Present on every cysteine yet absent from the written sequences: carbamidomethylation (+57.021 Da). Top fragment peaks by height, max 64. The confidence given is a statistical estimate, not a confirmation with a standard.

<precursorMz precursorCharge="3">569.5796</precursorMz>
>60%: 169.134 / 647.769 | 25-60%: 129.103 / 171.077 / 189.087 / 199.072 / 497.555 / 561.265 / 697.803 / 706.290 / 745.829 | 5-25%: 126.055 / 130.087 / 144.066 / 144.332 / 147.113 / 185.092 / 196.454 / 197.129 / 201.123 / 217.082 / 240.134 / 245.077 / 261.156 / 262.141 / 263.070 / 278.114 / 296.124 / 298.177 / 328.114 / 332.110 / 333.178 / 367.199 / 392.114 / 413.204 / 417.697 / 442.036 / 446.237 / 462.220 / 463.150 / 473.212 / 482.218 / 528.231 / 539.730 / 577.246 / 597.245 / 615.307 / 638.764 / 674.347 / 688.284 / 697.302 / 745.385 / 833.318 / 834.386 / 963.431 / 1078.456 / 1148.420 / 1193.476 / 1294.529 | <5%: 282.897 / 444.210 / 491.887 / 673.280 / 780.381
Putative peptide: ESPVTDDEKEDEADK - 99%
Modifications: none
Calculated mass: 1705.7166 Da
Explained intensity: 76%
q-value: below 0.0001
Protein: Protein FAM83H-like (fam83ha, A0A671XJY7)
Taxon: Sparus aurata
Precursor neutral mass: 1705.717 Da
Order not shown by the fragments: E1-S2
Peak assignments:
mz,ion
147.11,y1
262.14,y2
333.18,y3
462.22,y4
577.25,y5
706.29,y6
834.39,y7
417.70,y7++
963.43,y8
482.22,y8++
1078.46,y9
539.73,y9++
1193.48,y10
597.25,y10++
1294.53,y11
647.77,y11++
697.30,y12++
745.83,y13++
497.56,y13+++
217.08,b2
413.20,b4
129.10,y1-H2O
130.09,y1-NH3
444.21,y4-H2O
688.28,y6-H2O
473.21,y8-H2O++
638.76,y11-H2O++
199.07,b2-H2O
296.12,b3-H2O
189.09,a2
169.13,PV-CO internal
185.09,SP internal
197.13,PV internal
201.12,VT internal
245.08,DE internal
298.18,PVT internal
332.11,TDD internal
528.23,PVTDD internal
697.80,y12++ M+1

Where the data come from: Species sampled: Sparus aurata. Sample details: material: skin mucus; treatment: hypoxia. For digestion, trypsin was used. These spectra were measured on Q Exactive.